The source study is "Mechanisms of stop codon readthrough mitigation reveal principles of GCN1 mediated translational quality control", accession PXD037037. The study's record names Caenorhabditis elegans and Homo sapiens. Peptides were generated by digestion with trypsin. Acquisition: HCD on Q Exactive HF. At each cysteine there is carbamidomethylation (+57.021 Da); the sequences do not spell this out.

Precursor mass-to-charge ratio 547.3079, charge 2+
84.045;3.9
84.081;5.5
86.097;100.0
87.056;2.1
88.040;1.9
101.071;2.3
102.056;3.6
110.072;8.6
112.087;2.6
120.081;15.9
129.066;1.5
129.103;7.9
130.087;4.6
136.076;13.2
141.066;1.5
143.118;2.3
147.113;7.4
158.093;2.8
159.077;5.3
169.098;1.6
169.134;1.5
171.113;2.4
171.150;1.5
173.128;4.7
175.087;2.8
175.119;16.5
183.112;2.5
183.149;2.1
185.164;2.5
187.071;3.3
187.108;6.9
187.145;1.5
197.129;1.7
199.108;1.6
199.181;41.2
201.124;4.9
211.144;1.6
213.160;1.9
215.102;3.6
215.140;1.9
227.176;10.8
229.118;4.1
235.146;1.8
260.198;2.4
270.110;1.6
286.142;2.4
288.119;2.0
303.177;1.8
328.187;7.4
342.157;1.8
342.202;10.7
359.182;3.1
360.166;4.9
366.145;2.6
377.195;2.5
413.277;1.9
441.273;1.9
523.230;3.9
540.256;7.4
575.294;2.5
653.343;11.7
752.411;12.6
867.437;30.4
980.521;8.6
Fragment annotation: 175.119 -> y1+ +R; 377.195 -> y2+ +W(ox); 540.256 -> y3+ +Y; 653.343 -> y4+ +I; 752.411 -> y5+ +V; 867.437 -> y6+ +D; 980.521 -> y7+ +L; 227.176 -> b2+ +IL; 342.202 -> b3+ +D; 441.273 -> b4+ +V; 158.093 -> y1-NH3+; 359.182 -> y2-H2O+; 360.166 -> y2-NH3+; 523.230 -> y3-NH3+; 199.181 -> a2+; 413.277 -> a4+; 185.164 -> internal VI-CO; 187.108 -> internal DV-CO; 201.124 -> internal LD-CO; 213.160 -> internal VI; 215.102 -> internal DV; 229.118 -> internal LD; 328.187 -> internal LDV; 366.145 -> internal YW(ox); 86.097 -> immonium L/I; 88.040 -> immonium D; 112.087 -> immonium R-NH3; 136.076 -> immonium Y
Hits:
1) ILDVIYW(ox)R (prob. 0.90)
Share of listed intensity explained: 73%
Cleavages seen: 7 of 7
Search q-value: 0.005
Organism: Caenorhabditis elegans
Observed mass: 1092.601 Da
Order not shown by the fragments: none